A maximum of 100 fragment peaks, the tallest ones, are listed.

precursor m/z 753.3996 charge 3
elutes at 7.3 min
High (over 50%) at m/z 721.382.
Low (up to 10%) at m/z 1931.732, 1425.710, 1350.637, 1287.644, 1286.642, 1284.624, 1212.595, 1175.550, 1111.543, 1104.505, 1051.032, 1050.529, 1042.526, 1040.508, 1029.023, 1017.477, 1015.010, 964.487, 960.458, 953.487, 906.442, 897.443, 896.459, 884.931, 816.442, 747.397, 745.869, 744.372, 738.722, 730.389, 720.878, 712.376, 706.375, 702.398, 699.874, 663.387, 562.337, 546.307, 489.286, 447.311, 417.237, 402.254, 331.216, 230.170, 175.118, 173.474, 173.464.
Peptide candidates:
1) (+229.16)-TTASSRPSTTSSTTTDAK(+229.16) | 90%
Mass error: -1.5 ppm; Matched intensity: 17%; Protein's organism: Chaetomium thermophilum
What each peak is:
b16++: 906.44
y2: 447.31
cleaved tag: 230.17
parent-H2O+++: 747.40
b1: 331.22
y17++: 964.49
b6++: 417.24
b6-NH3: 816.44
b16-H2O++: 897.44
y3: 562.34
y4: 663.39
y12: 1425.71

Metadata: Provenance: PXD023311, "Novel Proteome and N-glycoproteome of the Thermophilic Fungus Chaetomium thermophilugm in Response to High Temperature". The sample derives from Thermochaetoides thermophila. Sample details: strain: CGMCC 3.17990; material: mycelium; medium: CCM medium; time: 3 days growth; temperature: 30, 50 and 55 °C mixed in one TMT set; fraction: 4. enzyme=trypsin. The measurements used Q Exactive Plus as the mass spectrometer and HCD for fragmentation.